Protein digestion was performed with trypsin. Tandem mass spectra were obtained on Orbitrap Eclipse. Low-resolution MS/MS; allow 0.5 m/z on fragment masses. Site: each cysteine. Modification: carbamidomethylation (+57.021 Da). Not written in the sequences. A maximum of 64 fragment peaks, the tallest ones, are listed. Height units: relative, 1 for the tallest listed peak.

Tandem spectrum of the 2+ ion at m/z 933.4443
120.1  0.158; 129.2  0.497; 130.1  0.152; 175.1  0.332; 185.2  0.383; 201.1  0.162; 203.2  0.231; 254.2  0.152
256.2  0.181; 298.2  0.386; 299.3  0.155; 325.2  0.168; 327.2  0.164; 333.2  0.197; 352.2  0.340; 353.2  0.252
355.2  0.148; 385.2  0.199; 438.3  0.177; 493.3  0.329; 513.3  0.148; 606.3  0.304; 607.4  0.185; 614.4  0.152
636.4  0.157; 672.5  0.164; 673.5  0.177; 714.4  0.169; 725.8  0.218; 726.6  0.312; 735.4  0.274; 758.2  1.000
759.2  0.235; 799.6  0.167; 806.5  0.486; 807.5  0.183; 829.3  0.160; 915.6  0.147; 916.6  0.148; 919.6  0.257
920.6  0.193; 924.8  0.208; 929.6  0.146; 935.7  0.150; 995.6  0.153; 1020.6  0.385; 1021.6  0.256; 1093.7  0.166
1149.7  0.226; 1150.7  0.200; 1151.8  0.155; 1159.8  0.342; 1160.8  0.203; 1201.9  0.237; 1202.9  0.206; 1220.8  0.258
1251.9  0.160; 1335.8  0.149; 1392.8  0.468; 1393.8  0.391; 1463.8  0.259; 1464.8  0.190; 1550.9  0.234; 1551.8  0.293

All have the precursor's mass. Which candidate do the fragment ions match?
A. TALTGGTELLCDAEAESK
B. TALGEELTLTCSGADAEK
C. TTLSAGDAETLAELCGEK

The peptide is TTLSAGDAETLAELCGEK (C).

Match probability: 99%
What each peak is: 129.2 (y1-H2O); 175.1 (a2); 185.2 (b2-H2O); 203.2 (b2); 298.2 (b3-H2O); 333.2 (y3); 385.2 (b4-H2O); 493.3 (y4); 513.3 (b6-H2O); 606.3 (y5); 735.4 (y6); 806.5 (y7); 807.5 (y7 M+1); 919.6 (y8); 920.6 (y8 M+1); 924.8 (precursor-H2O^2+); 1020.6 (y9); 1021.6 (y9 M+1); 1149.7 (y10); 1150.7 (y10 M+1); 1220.8 (y11); 1335.8 (y12); 1392.8 (y13); 1393.8 (y13 M+1); 1463.8 (y14); 1464.8 (y14 M+1); 1550.9 (y15)